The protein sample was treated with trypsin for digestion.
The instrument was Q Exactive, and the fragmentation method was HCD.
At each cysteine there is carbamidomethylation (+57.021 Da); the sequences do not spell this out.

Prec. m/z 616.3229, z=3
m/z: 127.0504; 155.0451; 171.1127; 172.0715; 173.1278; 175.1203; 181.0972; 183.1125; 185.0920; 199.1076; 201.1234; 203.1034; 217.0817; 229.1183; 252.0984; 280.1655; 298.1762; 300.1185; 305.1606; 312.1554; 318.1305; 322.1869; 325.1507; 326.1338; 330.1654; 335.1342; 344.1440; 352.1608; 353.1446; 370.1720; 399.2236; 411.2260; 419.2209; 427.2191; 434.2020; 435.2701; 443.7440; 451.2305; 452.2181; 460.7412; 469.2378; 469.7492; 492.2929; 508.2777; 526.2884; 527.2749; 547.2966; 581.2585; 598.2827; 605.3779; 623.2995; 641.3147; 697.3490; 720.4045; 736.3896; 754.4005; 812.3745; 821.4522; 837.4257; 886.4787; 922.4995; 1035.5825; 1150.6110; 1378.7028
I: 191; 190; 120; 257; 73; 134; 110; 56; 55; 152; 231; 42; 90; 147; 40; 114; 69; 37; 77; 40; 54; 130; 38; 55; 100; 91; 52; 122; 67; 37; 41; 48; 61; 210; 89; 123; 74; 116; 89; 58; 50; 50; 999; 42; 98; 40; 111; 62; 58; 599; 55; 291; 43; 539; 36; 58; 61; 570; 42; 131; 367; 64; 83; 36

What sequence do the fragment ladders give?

At charge 3+, a precursor m/z of 616.3229 gives a neutral mass of 1845.947 Da.

The y ions, taken from the C-terminus, build up from water plus a proton (19.018):
y1 175.1203: +156.1025 = R
y2 322.1869: +147.0666 = F
y3 435.2701: +113.0832 = L/I
y4 492.2929: +57.0228 = G
y5 605.3779: +113.0850 = L/I
y6 720.4045: +115.0266 = D
y7 821.4522: +101.0477 = T
y8 922.4995: +101.0473 = T
y9 1035.5825: +113.0830 = L/I
y10 1150.6110: +115.0285 = D
Interval from the last y ion to the full peptide (MH+): 696.34 = a gap, not read here

b fragments, read from the N-terminus, starting with one proton (1.007):
b2 172.0715: +171.0642 = a gap, perhaps G + N
b4 370.1720: +198.1005 = a gap, perhaps P + T
b5 469.2378: +99.0658 = V
b6 598.2827: +129.0449 = E
b7 697.3490: +99.0663 = V
b8 812.3745: +115.0255 = D

That gives <gap 171.0642><gap 198.1005>VEVDLTTDLGLFR; these steps do not settle the rest. Each L may be isoleucine.

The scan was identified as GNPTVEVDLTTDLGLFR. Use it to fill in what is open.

171.0642 Da is GN, whose residues add up to 171.064.
198.1005 Da is PT, whose residues add up to 198.100.
Calculated mass 1845.947 Da; observed 1845.947 Da.

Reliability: almost certain, 99%
Labelled peaks:
492.29	y4
605.38	y5
821.45	y7
720.40	y6
922.50	y8
641.31	internal PTVEVD
172.07	b2
201.12	internal TV
427.22	internal PTVE
155.05	b2-NH3
199.11	internal PT
229.12	internal VE
175.12	y1
322.19	y2
435.27	y3
352.16	b4-H2O
171.11	internal LG
451.23	b5-H2O
280.17	internal PTV-H2O
181.10	internal PT-H2O
330.17	internal TVE
526.29	internal PTVEV
217.08	internal TD
452.22	b5-NH3
1150.61	y10
305.16	y2-NH3
173.13	internal TV-CO
298.18	internal PTV
353.14	b4-NH3
1035.58	y9
581.26	b6-NH3
812.37	b8
598.28	b6
183.11	internal TV-H2O
185.09	internal TT-H2O
326.13	internal EVD-H2O
318.13	internal TTD
344.14	internal EVD
469.24	b5
411.23	y7(2+)
697.35	b7
203.10	internal TT
399.22	internal DLGL
252.10	b3-NH3
312.16	internal TVE-H2O
370.17	b4
300.12	internal TTD-H2O